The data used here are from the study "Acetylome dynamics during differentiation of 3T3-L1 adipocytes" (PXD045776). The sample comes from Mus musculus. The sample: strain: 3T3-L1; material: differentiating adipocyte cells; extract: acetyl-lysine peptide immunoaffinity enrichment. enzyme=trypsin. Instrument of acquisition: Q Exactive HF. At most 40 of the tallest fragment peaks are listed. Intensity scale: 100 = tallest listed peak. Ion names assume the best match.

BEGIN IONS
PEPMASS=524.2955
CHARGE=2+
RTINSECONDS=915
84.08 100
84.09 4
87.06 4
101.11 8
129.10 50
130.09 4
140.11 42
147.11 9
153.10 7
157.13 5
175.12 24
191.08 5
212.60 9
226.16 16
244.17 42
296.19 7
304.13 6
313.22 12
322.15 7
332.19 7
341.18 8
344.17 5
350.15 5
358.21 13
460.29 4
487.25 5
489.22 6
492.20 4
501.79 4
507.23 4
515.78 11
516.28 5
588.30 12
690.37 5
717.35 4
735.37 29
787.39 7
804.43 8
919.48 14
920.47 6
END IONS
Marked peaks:
ion	m/z
y(1)	147.11
y(2)	244.17
y(3)	358.21
y(4)	487.25
y(5)	588.30
y(6)	735.37
y(7)	919.48
b(2)	313.22
b(3)	460.29
b(6)	804.43
y(1)-H2O	129.10
y(1)-NH3	130.09
y(2)-H2O	226.16
y(3)-NH3	341.18
y(6)-H2O	717.35
b(2)-NH3	296.19
a(1)	101.11
parent-NH3²⁺	515.78
immonium K-NH3	84.08
immonium N	87.06
Potential peptides:
1. KK(prop)FTENPK, probability 90%
Elemental formula: C48H78N12O14 | Calculated monoisotopic mass: 1046.5760 Da | Cleavages seen: 7 of 7 | Source protein: Hydroxyacyl-coenzyme A dehydrogenase, mitochondrial (Hadh, Q61425) | Protein positions: 80-87 | Precursor neutral mass: 1046.576 Da